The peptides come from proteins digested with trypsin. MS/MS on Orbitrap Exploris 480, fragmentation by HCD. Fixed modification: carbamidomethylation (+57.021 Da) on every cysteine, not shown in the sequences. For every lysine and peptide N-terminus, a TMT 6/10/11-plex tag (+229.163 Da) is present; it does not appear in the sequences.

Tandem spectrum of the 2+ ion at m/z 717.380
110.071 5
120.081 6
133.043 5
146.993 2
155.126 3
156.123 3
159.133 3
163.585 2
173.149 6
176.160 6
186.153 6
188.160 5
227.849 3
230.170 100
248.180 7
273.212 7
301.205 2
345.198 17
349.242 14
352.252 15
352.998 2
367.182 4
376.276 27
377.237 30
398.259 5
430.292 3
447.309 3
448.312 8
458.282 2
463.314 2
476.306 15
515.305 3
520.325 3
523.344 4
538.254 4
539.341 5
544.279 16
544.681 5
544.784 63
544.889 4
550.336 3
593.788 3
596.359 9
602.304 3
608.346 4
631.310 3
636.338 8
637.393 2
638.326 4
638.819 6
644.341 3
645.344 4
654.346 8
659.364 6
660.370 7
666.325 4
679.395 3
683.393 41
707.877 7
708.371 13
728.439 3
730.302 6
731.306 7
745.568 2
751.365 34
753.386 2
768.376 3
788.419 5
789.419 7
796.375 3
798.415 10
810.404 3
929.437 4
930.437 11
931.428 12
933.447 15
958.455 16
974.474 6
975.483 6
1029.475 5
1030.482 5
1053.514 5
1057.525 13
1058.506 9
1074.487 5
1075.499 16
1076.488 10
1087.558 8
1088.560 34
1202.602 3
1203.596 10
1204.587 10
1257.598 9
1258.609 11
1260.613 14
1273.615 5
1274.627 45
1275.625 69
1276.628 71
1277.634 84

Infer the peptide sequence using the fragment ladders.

Precursor m/z = 717.380, charge = 2+, neutral mass = 1432.745 Da.

Start at 19.018 (water plus a proton) and follow the y series from the C-terminus:
y1 376.276: +357.258 = K(+229.16)
y2 539.341: +163.065 = Y
y3 596.359: +57.018 = G
y4 683.393: +87.034 = S
y5 798.415: +115.022 = maybe D
y6 958.455: +160.040 = C(+57.02)
y7 1057.525: +99.070 = V
What remains between the final y ion and the whole peptide (MH+)? 376.23 = F with the terminal +229.16

b ladder as read from the N-terminus, with a proton (1.007) as the base:
b1 377.237: +376.230 = F with the terminal +229.16
b2 476.306: +99.069 = V
b3 636.338: +160.032 = C(+57.02)
b4 751.365: +115.027 = maybe D

Sequence with mass gaps: FVC[gap 115.027]SGYK.

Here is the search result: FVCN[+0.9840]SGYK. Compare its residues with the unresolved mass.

- N[+0.9840]: calculated 115.027, observed 115.027
Its calculated mass is 1432.743 Da, and the precursor gives 1432.745.

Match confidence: near certain, 99%
Peak assignments:
376.276 → y1 +K
539.341 → y2 +Y
596.359 → y3 +G
683.393 → y4 +S
798.415 → y5 +N[+0.9840]
958.455 → y6 +C
1057.525 → y7 +V
377.237 → b1 +F
476.306 → b2 +V
636.338 → b3 +C
751.365 → b4 +N[+0.9840]
349.242 → a1
448.312 → a2
608.346 → a3
708.371 → precursor-H2O^2+
120.081 → Imm-F
133.043 → Imm-C(cam)
230.170 → tag ion